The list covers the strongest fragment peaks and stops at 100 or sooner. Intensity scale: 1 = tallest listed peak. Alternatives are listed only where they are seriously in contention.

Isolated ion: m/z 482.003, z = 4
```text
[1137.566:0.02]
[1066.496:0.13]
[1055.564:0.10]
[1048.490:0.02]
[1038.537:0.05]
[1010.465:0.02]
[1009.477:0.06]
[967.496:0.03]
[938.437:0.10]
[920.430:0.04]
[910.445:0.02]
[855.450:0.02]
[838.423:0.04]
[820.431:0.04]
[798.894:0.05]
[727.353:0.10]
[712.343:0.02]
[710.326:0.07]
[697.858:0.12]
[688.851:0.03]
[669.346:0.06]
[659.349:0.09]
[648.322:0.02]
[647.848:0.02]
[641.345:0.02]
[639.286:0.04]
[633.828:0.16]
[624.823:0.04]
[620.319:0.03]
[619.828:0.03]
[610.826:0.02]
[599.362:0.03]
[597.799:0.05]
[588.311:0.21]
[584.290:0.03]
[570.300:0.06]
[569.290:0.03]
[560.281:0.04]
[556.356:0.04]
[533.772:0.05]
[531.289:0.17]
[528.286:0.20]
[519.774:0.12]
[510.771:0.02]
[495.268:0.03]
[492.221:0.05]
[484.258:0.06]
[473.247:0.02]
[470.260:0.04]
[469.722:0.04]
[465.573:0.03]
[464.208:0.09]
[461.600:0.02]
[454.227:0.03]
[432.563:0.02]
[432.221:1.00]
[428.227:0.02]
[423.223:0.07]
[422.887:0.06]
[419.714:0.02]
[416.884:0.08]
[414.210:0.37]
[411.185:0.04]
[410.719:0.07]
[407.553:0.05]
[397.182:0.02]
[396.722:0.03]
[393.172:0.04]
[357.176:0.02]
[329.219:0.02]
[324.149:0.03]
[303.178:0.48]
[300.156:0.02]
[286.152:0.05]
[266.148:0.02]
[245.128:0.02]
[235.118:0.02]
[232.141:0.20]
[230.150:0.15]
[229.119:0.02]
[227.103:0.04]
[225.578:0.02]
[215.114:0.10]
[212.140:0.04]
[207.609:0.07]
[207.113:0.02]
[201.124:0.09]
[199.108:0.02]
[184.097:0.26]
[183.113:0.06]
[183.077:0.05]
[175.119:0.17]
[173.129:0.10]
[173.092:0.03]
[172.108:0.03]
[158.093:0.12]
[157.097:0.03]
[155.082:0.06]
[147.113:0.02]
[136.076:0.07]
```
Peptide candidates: {"VTKPEAGHFAK[+100.0160]AGVEAGR": "90%"}
Elemental formula: C84H133N25O27
Theoretical neutral mass: 1923.9803 Da
Share of listed intensity explained: 65%
Residues whose order the peaks leave open: V1-T2, P4-H8
Interpreted peaks: 157.097 (int GV), 158.093 (y_1-NH3), 173.129 (a_2), 175.119 (y_1), 183.113 (b_2-H2O), 199.108 (int PE-CO), 201.124 (b_2), 207.609 (y_4-H2O 2+), 212.140 (int TK-H2O), 215.114 (y_2-NH3), 227.103 (int PE), 229.119 (int VE), 230.150 (int TK), 232.141 (y_2), 266.148 (y_5 2+), 286.152 (y_3-NH3), 300.156 (int AK[+100.0160]), 303.178 (y_3), 329.219 (b_3), 357.176 (int K[+100.0160]AG), 410.719 (b_8 2+), 414.210 (y_4-H2O), 422.887 (b_11 3+), 423.223 (b_11 3+ M+1), 432.221 (y_4), 465.573 (b_13 3+), 484.258 (b_9 2+), 492.221 (int PEAGH), 510.771 (b_10-H2O 2+), 519.774 (b_10 2+), 531.289 (y_5), 570.300 (y_6-H2O), 588.311 (y_6), 624.823 (b_11-H2O 2+), 633.828 (b_11 2+), 639.286 (int PEAGHF), 659.349 (y_7), 669.346 (b_12 2+), 688.851 (b_13-H2O 2+), 697.858 (b_13 2+), 798.894 (y_15 2+), 820.431 (b_8), 838.423 (b_16-H2O 2+), 967.496 (b_9), 1038.537 (b_10)

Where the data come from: The protein sample was treated with trypsin for digestion. Mass spectrometer: Q Exactive HF. Fragmentation method: HCD.